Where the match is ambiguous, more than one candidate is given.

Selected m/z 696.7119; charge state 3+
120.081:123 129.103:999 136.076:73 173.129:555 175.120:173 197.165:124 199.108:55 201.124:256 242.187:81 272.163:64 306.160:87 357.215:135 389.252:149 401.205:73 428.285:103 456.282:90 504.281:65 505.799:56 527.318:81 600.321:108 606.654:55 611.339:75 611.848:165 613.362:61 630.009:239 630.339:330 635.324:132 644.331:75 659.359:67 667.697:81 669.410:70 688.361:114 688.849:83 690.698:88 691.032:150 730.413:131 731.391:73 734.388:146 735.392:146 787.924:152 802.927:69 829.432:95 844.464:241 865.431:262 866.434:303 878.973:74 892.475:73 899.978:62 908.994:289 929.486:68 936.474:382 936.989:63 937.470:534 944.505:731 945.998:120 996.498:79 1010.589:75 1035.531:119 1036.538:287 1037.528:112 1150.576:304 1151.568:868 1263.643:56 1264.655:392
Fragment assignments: a2 at 173.129, y1 at 175.120, b2 at 201.124, b3 at 272.163, y2 at 306.160, b4 at 401.205, y15³⁺ at 630.009, y15³⁺+i at 630.339, p-H2O³⁺ at 690.698, p-NH3³⁺ at 691.032, y11²⁺ at 730.413, y12²⁺ at 787.924, y13²⁺ at 844.464, y14-H2O²⁺ at 899.978, y14²⁺ at 908.994, y15²⁺ at 944.505
Sequence: SLAELDKLREKLQEEMR
Confidence: 0.90
Other contenders: none close
PTMs: none
Calculated mass: 2087.1045 Da
Mass error: +4.5 ppm
Bonds covered: 7 of 16
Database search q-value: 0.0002
Protein match: NAD(P)-dependent iron-only hydrogenase iron-sulfur protein (SAMN02745219_01252, A0A1M6EMS8)
Protein positions: 3-19
Another precursor seems to contribute: KIDVAMVMDTLR (2+), giving b2 at 242.187, b3 at 357.215, y3 at 389.252, b4 at 456.282, y4 at 504.281, b5 at 527.318, y5 at 635.324, y6 at 734.388, y7 at 865.431, y8 at 936.474, y9 at 1035.531, y11 at 1263.643

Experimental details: Organism(s): Desulfofundulus sp. TPOSR. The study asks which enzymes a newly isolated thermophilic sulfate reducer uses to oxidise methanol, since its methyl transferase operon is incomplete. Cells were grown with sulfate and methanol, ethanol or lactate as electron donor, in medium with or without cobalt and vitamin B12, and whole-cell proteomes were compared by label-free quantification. Recorded for this sample: strain: TPOSR (DSM 110707); genome: GCF_011393055.1; material: cells; treatment: lactate (20 mM) as electron donor; time: mid-exponential phase. Protein digestion was performed with trypsin. Spectra from Orbitrap Exploris 480, fragmentation method HCD.